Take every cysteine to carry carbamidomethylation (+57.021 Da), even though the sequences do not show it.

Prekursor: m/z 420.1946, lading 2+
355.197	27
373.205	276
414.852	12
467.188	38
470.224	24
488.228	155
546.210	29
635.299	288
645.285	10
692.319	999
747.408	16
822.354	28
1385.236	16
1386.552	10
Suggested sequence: FGFDPEK
Reliability: high
PTMs: none
Theoretical neutral mass: 838.3861 Da
Matched intensity: 94%
Cleavages seen: 4 of 6
Taxon: Periconia digitata
Fragment ions:
355.197	27 [y3-H2O]
373.205	276 [y3]
414.852	12 [unassigned]
467.188	38 [b4]
470.224	24 [y4-H2O]
488.228	155 [y4]
546.210	29 [unassigned]
635.299	288 [y5]
645.285	10 [unassigned]
692.319	999 [y6]
747.408	16 [unassigned]
822.354	28 [unassigned]
1385.236	16 [unassigned]
1386.552	10 [unassigned]

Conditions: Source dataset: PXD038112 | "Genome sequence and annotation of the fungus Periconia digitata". The sample comes from Periconia digitata. Sample details: strain: Y3 (CNCM I-4278); material: mycelium. Digestion: trypsin. Instrument = timsTOF Pro.